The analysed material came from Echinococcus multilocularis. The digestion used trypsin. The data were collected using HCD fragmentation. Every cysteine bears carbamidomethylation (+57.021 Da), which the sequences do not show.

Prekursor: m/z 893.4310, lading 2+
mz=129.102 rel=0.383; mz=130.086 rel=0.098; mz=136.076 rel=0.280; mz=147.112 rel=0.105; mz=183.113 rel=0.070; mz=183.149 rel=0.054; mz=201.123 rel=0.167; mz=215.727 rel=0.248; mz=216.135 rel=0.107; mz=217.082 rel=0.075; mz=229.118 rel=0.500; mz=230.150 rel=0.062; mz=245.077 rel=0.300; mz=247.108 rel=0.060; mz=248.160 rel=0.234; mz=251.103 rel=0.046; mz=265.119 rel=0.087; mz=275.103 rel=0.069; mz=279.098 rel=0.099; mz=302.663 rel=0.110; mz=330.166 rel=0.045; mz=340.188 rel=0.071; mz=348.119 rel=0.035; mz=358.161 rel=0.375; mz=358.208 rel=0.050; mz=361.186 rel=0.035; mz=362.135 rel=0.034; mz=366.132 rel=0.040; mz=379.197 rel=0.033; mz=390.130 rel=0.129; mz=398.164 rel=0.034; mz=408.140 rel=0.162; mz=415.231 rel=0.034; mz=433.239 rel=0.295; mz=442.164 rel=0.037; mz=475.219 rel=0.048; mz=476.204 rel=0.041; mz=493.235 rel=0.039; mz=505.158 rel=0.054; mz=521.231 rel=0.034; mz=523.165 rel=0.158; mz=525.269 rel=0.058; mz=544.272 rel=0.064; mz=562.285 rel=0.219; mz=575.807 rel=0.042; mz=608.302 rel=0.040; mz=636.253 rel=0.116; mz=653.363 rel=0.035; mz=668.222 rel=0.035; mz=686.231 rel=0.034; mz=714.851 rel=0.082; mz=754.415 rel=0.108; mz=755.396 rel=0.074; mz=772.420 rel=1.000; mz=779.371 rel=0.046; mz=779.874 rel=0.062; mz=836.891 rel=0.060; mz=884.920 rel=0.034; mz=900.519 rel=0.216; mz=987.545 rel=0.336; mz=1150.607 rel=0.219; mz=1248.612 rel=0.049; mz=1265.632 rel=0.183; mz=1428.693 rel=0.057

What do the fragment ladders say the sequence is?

Precursor at m/z 893.4310 and 2+, hence neutral mass 1784.847 Da.

The y ions, taken from the C-terminus, build up from water plus a proton (19.018):
y1 147.112: +128.094 = K
y2 248.160: +101.048 = T
y4 433.239: +185.079 = a gap, perhaps A + N, or G + Q
y5 562.285: +129.046 = E
y7 772.420: +210.135 = a gap, perhaps L/I + P
y8 900.519: +128.099 = K
y9 987.545: +87.026 = S
y10 1150.607: +163.062 = Y
y11 1265.632: +115.025 = D
y12 1428.693: +163.061 = Y
Mass difference, last y ion to MH+: 357.16 = residues left unassigned

Stepping through the b ions from the N-terminus, beginning from a proton (1.007):
b2 229.118: +228.111 = a gap, perhaps D + L/I, or E + V, or M + P
b3 358.161: +129.043 = E
b4 521.231: +163.070 = Y
b5 636.253: +115.022 = D

Reading, N- to C-terminus: [228.111]EYDYSK[210.135]E[185.079]TK (unresolved stretches are given as masses).

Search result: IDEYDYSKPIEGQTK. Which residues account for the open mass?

ID weighs 228.111, for the gap of 228.111.
PI weighs 210.137, for the gap of 210.135.
GQ weighs 185.080, for the gap of 185.079.
The peptide's calculated mass is 1784.847 Da.

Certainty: 99%
Fragment assignments: 147.112 is y1, 248.160 is y2, 433.239 is y4, 562.285 is y5, 772.420 is y7, 900.519 is y8, 987.545 is y9, 1150.607 is y10, 575.807 is y10^2+, 1265.632 is y11, 1428.693 is y12, 714.851 is y12^2+, 779.371 is y13^2+, 836.891 is y14^2+, 229.118 is b2, 358.161 is b3, 521.231 is b4, 636.253 is b5, 129.102 is y1-18, 130.086 is y1-17, 230.150 is y2-18, 358.208 is y3-18, 415.231 is y4-18, 544.272 is y5-18, 754.415 is y7-18, 755.396 is y7-17, 1248.612 is y11-17, 201.123 is a2, 330.166 is a3, 884.920 is prec-17^2+, 216.135 is SK internal, 217.082 is DE-28 internal, 245.077 is DE internal, 251.103 is YS internal, 279.098 is YD internal, 340.188 is PIE internal, 348.119 is DYS-18 internal, 361.186 is YSK-18 internal, 366.132 is DYS internal, 379.197 is YSK internal, 390.130 is DEY-18 internal, 408.140 is DEY internal, 442.164 is YDY internal, 523.165 is DEYD internal, 525.269 is PIEGQ internal, 136.076 is imm. Y, 779.874 is y13^2+ 13C